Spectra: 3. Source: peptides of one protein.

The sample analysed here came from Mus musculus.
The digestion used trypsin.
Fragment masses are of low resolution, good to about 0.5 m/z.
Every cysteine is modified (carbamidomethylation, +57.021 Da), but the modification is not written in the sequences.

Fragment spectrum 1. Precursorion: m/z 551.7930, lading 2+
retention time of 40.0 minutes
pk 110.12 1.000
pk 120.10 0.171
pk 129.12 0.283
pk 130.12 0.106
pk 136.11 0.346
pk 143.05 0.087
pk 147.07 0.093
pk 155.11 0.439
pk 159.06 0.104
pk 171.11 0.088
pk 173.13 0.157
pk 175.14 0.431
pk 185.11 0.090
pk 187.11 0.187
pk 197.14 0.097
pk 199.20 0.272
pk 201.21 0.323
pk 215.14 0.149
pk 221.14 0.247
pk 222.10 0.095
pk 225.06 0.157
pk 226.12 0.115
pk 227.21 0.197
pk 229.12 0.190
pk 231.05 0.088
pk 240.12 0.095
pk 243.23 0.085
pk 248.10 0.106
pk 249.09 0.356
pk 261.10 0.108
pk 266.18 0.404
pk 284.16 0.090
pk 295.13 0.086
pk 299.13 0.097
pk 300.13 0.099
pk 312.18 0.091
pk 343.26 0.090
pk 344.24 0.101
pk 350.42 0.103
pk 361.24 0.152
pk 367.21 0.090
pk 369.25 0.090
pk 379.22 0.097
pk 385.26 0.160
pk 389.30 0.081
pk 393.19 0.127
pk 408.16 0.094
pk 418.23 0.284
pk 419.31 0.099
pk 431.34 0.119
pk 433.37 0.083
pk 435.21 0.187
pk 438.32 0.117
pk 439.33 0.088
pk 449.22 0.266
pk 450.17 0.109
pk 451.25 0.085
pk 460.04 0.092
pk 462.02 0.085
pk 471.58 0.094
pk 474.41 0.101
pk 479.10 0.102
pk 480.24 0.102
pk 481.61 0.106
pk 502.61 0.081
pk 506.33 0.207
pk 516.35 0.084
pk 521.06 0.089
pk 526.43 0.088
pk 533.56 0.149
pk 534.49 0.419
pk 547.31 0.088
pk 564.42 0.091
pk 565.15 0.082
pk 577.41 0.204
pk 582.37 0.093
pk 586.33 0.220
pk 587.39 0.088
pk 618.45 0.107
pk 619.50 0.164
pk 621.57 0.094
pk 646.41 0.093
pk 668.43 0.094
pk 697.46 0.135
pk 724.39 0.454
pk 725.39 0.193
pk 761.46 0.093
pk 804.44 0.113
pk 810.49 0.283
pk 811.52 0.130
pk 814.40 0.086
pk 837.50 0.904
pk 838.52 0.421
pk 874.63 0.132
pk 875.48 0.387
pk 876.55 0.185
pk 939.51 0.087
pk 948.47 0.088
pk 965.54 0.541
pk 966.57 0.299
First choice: HQLFAAPYR, probability 99%
Fragment annotation: [(120.10, "F immonium"), (136.11, "Y immonium"), (175.14, "y1+"), (248.10, "b2-H2O+"), (249.09, "b2-NH3+"), (266.18, "b2+"), (361.24, "b3-H2O+"), (379.22, "b3+"), (418.23, "y3-NH3+"), (419.31, "y3-NH3+ 13C"), (435.21, "y3+"), (506.33, "y4+"), (577.41, "y5+"), (668.43, "b6+"), (724.39, "y6+"), (725.39, "y6+ 13C"), (837.50, "y7+"), (838.52, "y7+ 13C"), (965.54, "y8+"), (966.57, "y8+ 13C")]

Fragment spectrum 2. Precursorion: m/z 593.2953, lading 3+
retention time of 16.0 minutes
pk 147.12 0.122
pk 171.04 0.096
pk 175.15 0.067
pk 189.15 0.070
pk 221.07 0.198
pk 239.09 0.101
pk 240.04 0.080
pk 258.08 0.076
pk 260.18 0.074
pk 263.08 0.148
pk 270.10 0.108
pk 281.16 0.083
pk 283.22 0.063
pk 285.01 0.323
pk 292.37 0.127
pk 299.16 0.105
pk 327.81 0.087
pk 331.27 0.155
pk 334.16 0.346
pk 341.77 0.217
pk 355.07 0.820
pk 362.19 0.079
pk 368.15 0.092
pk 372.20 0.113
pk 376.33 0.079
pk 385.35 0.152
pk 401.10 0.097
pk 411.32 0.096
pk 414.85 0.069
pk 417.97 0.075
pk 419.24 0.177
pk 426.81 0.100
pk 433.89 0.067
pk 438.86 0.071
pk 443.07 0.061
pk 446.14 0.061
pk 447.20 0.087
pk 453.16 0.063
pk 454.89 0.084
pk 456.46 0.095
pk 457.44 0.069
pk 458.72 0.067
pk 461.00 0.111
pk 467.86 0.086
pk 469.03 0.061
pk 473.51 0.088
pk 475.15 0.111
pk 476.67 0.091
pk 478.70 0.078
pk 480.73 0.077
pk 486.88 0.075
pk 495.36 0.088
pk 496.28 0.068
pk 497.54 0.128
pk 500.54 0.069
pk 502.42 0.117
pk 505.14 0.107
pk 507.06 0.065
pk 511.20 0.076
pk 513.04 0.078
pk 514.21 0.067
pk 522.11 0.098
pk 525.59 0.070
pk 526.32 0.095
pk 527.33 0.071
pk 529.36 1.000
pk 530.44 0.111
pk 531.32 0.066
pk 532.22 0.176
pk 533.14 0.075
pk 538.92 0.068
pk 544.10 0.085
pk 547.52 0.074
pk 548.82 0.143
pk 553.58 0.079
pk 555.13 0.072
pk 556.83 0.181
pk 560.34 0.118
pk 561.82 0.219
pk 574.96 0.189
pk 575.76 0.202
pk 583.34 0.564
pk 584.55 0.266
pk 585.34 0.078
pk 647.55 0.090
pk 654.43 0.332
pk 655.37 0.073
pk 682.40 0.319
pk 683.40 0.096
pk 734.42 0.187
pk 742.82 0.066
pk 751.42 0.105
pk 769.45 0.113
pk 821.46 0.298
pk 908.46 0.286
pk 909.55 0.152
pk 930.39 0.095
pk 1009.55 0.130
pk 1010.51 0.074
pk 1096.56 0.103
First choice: GRASPGGVSTSSSDGKAEK, probability 99%
Fragment annotation: [(147.12, "y1+"), (285.01, "b3+"), (292.37, "b7++"), (341.77, "b8++"), (372.20, "b4+"), (385.35, "b9++"), (411.32, "y8++"), (426.81, "b10-H2O++"), (454.89, "y9++"), (526.32, "b6+"), (532.22, "y5+"), (533.14, "y5+ 13C"), (548.82, "y11++"), (583.34, "b7+"), (654.43, "a8+"), (682.40, "b8+"), (683.40, "b8+ 13C"), (734.42, "y7+"), (751.42, "b9-H2O+"), (769.45, "b9+"), (821.46, "y8+"), (908.46, "y9+"), (909.55, "y9+ 13C"), (1009.55, "y10+"), (1010.51, "y10+ 13C"), (1096.56, "y11+")]

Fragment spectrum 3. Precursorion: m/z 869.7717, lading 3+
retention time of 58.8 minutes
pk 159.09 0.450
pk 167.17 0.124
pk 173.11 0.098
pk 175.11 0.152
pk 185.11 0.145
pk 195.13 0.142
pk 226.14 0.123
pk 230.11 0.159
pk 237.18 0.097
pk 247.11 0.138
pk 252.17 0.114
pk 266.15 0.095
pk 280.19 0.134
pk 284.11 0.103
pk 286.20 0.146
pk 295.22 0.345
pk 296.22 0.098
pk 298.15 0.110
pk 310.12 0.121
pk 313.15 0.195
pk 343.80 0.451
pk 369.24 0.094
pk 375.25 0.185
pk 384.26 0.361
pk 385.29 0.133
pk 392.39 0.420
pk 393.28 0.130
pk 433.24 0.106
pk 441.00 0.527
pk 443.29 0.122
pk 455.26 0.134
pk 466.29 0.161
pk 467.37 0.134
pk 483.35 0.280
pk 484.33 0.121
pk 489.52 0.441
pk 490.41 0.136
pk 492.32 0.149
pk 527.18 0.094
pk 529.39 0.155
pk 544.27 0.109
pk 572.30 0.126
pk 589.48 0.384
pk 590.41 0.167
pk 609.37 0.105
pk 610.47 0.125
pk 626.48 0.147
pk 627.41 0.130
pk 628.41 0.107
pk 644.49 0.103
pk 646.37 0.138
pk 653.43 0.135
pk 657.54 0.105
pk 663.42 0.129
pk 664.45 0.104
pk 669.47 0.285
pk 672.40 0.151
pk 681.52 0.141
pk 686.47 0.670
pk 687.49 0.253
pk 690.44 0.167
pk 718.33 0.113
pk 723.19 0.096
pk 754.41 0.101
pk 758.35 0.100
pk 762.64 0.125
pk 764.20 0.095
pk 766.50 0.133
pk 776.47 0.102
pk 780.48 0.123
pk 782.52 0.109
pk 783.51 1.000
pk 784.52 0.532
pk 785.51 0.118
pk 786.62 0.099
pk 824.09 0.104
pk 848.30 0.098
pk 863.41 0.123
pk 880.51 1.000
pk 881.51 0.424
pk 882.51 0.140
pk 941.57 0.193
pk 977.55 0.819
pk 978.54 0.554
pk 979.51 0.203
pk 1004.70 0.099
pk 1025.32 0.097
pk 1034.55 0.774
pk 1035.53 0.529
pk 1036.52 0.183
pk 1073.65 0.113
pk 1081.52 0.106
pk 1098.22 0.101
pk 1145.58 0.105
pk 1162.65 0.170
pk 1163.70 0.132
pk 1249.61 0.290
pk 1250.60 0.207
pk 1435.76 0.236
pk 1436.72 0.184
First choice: YTQPSLPSQAVWSQGPPPPPPYGR, probability 99%
Fragment annotation: [(159.09, "W immonium"), (175.11, "y1+"), (237.18, "a2+"), (247.11, "b2-H2O+"), (295.22, "y5++"), (343.80, "y6++"), (375.25, "b3-H2O+"), (392.39, "y7++"), (441.00, "y8++"), (489.52, "y9++"), (492.32, "y4+"), (572.30, "y5-NH3+"), (589.48, "y5+"), (590.41, "y5+ 13C"), (672.40, "b6-H2O+"), (686.47, "y6+"), (687.49, "y6+ 13C"), (690.44, "b6+"), (718.33, "y13++"), (783.51, "y7+"), (784.52, "y7+ 13C"), (880.51, "y8+"), (881.51, "y8+ 13C"), (977.55, "y9+"), (978.54, "y9+ 13C"), (1034.55, "y10+"), (1035.53, "y10+ 13C"), (1073.65, "b10+"), (1098.22, "b21-H2O++"), (1145.58, "y11-NH3+"), (1162.65, "y11+"), (1163.70, "y11+ 13C"), (1249.61, "y12+"), (1250.60, "y12+ 13C"), (1435.76, "y13+"), (1436.72, "y13+ 13C")]

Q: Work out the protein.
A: Atrophin-1 (Atn1, O35126).

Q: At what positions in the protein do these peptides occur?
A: GRASPGGVSTSSSDGKAEK (31-49), YTQPSLPSQAVWSQGPPPPPPYGR (426-449), HQLFAAPYR (1101-1109).

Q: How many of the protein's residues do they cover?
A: The covered part amounts to 52 of 1175 residues (4%).